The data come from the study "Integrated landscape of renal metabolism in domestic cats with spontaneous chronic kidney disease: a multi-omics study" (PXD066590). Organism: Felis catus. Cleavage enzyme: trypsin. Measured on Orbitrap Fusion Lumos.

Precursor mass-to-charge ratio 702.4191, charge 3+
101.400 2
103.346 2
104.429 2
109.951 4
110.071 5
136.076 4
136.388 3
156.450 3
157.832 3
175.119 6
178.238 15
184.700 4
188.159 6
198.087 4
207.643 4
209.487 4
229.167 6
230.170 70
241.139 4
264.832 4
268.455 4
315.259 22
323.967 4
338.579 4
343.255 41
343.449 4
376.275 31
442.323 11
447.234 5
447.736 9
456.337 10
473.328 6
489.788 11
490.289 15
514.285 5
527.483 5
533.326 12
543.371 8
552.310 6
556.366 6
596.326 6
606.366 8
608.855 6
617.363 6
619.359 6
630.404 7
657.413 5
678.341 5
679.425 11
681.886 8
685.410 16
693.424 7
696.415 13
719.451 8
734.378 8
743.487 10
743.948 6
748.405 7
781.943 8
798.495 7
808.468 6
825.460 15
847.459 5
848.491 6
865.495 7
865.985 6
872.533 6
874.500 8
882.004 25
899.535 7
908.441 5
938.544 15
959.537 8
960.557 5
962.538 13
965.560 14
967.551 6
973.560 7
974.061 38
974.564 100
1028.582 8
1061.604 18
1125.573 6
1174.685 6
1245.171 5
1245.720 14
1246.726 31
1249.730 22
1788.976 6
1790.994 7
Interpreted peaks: y1 (376.275); y3 (619.359); y4 (748.405); y6++ (617.363); y7++ (681.886); y9++ (781.943); y10++ (825.460); y11++ (882.004); b1 (343.255); b2 (456.337); b3 (543.371); b4 (630.404); b5 (743.487); b6 (872.533); b8++ (679.425); b9++ (743.948); b10++ (808.468); b11++ (865.495); y6-NH3++ (608.855); a1 (315.259); parent-H2O+++ (696.415); whole tag (230.170)
Sequence: (tmt)-IISSIEQK(tmt)EENK(tmt), probability 99%
Formula: C84[13C]12H164N19[15N]3O29
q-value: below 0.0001
From protein: 14-3-3 domain-containing protein (YWHAE, A0ABI8AMS9)
Residues: 62-73
Organism: Felis catus
Stretches of unproven order: Q7-K8